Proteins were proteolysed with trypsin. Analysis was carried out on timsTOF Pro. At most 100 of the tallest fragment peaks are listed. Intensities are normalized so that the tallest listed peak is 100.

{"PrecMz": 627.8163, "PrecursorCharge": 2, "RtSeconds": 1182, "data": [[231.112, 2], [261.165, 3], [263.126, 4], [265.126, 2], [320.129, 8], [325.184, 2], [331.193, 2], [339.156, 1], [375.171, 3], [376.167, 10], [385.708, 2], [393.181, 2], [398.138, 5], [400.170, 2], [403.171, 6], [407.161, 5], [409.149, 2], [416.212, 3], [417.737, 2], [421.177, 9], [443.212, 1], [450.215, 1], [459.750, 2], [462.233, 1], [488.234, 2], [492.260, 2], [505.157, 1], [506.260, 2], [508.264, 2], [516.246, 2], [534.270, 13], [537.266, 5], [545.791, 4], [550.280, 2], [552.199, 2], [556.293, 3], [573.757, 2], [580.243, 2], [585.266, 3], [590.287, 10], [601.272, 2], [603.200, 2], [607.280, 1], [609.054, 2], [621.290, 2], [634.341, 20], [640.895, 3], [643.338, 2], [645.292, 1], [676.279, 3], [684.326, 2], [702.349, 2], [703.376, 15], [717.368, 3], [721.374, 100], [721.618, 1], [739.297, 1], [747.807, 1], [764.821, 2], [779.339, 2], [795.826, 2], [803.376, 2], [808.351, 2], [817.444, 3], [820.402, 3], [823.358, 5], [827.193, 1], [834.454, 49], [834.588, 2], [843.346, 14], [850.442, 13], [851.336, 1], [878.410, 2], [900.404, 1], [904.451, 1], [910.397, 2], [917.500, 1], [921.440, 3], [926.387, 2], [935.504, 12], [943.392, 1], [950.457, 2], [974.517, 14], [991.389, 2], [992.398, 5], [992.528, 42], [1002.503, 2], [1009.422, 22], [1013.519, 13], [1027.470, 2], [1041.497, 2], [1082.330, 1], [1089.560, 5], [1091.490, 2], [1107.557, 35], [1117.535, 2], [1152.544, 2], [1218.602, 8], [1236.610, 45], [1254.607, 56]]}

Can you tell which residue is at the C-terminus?
Lysine (K).

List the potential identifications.
FDGTLSVTEGTK, almost certain, 99%

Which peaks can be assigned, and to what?
- 721.374: y7
- 834.454: y8
- 992.528: y10
- 1107.557: y11
- 634.341: y6
- 703.376: y7-H2O
- 974.517: y10-H2O
- 935.504: y9
- 421.177: b4
- 320.129: b3
- 1089.560: y11-H2O
- 416.212: y4-H2O
- 817.444: y8-NH3
- 621.290: b6
- 950.457: b9
- 516.246: b5-H2O
- 459.750: y9-NH3++
- 417.737: y8++
- 393.181: a4
- 702.349: b7-H2O
- 917.500: y9-H2O

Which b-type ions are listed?
b3, b4, b6 and b9.

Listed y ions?
y6, y7, y8, y9, y10 and y11.